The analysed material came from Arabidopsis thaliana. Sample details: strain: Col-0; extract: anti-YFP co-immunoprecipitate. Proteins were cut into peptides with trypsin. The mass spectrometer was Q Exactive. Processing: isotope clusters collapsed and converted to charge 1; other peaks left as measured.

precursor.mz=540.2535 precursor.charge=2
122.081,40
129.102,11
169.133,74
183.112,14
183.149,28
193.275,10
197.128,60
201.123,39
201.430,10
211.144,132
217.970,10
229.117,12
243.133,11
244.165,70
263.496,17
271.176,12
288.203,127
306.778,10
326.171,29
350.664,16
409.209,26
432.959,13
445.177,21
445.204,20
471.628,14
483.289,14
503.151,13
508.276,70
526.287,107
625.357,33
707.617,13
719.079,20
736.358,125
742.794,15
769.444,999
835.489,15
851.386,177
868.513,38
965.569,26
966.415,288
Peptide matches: {"IDDGEFDLR": "99%"}
Monoisotopic mass: 1078.4931 Da
Precursor mass error: -0.6 ppm
Backbone bonds with an ion: 4 of 8
Residues the ladder does not order: G4-D7, L8-R9
Ion assignments:
y2	288.203
y6	736.358
y7	851.386
y8	966.415
b2	229.117
y2-NH3	271.176
a2	201.123